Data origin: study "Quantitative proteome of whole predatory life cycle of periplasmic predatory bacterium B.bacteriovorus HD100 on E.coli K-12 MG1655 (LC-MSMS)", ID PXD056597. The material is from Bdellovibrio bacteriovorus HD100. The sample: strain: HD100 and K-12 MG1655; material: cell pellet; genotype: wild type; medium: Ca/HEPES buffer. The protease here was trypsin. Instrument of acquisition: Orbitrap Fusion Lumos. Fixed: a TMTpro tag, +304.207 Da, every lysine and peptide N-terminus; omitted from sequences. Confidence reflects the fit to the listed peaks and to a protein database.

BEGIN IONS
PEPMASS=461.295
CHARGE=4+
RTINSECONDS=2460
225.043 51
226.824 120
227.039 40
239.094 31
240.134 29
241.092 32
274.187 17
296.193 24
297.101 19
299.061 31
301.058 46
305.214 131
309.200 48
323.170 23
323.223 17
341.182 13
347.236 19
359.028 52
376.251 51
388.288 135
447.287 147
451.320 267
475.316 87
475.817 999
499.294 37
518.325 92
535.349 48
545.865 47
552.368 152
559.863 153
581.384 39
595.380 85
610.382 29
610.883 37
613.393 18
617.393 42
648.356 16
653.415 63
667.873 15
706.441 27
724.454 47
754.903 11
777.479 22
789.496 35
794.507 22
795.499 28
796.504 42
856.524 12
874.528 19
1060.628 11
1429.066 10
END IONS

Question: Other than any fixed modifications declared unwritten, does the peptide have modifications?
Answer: The answer is no.

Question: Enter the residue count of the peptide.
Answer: A total of 10 residues.

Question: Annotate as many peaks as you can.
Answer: 240.134 PAA internal; 305.214 whole tag; 341.182 PAAT internal; 376.251 b1; 447.287 b2; 451.320 y1; 475.817 b4++; 518.325 b3; 552.368 y2; 559.863 b6++; 595.380 b7++; 653.415 y3; 706.441 y4-H2O; 724.454 y4; 777.479 y5-H2O; 874.528 y6-H2O

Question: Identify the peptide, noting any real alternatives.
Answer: AAAKPAATTK (prob. 0.99)

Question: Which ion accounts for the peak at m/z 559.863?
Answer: The peak at m/z 559.863 comes from b6++, that is, the first 6 residues (AAAKPA), charge 2+.

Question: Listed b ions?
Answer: b1, b2, b3, b4, b6 and b7.

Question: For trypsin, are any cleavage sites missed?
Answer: None present.